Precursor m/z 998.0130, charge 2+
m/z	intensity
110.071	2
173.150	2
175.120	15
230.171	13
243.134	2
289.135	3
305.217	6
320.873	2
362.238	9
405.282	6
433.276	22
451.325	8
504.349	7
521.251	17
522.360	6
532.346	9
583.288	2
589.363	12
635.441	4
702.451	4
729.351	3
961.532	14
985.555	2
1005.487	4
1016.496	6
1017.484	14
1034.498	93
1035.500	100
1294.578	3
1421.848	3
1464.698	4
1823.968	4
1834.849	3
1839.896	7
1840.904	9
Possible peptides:
1) [TMTpro]-GAVGLSGDPSSLESQMR, 99%
Modifications: a TMTpro tag on the N-terminus
Molecular formula: C76[13C]7H140N22[15N]2O30S
Precursor mass error: +2.6 ppm
Explained intensity: 77%
Bonds covered: 8 of 16
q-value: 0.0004
Source protein: Nesprin-1 (Syne1, Q6ZWR6)
Position in protein: 8323-8339
Taxon: Mus musculus
Precursor neutral mass: 1994.011 Da
Stretches of unproven order: S6-D8, P9-E13, S14-M16
Peak labels:
175.120	y(1)
243.134	internal LE
289.135	y(2)-NH3
305.217	intact tag
362.238	b(1)
405.282	a(2)
433.276	b(2)
504.349	a(3)
521.251	y(4)
532.346	b(3)
589.363	b(4)
702.451	b(5)
961.532	b(8)
1016.496	y(9)-H2O
1034.498	y(9)
1035.500	y(9) iso1

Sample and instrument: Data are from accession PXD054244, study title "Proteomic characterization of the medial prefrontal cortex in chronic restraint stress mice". Origin (species): Mus musculus. Recorded for this sample: material: medial prefrontal cortex. The digestion used trypsin. Data acquired on Orbitrap Fusion Lumos.